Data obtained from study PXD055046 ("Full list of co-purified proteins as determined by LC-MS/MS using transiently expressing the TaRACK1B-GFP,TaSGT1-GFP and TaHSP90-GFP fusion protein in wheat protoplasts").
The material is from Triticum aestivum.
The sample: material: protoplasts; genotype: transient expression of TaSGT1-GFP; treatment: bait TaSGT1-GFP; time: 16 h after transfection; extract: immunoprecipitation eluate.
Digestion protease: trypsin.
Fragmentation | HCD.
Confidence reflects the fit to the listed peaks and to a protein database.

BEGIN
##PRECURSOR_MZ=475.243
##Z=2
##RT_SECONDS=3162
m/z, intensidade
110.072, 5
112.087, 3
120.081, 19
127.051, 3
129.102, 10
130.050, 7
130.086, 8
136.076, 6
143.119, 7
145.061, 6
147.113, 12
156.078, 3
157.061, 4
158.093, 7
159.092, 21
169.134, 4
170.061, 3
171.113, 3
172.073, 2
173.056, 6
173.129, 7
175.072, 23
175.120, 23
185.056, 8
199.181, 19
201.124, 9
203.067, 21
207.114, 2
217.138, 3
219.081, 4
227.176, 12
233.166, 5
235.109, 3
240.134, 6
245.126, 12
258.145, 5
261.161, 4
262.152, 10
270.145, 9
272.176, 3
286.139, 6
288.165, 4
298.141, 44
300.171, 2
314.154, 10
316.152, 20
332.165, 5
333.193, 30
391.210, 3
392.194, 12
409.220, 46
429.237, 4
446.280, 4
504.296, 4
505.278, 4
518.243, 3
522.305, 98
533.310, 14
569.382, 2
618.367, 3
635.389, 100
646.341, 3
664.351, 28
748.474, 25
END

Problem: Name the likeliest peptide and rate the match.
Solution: DGIMSIWK [99%]

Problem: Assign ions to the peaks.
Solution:
129.102 y1-H2O
130.086 y1-NH3
145.061 a2
147.113 y1
159.092 imm(W)
173.056 b2
258.145 a3
286.139 b3
314.154 internal IMS-H2O
332.165 internal IMS
333.193 y2
409.220 y7-NH3 2+
446.280 y3
518.243 internal MSIW
533.310 y4
646.341 y5-H2O
664.351 y5
Another precursor seems to contribute: DSLLLFSR (2+), giving y1 175.120, b2 203.067, y2 262.152, b3 316.152, b4 429.237, y4 522.305, y5 635.389, y6 748.474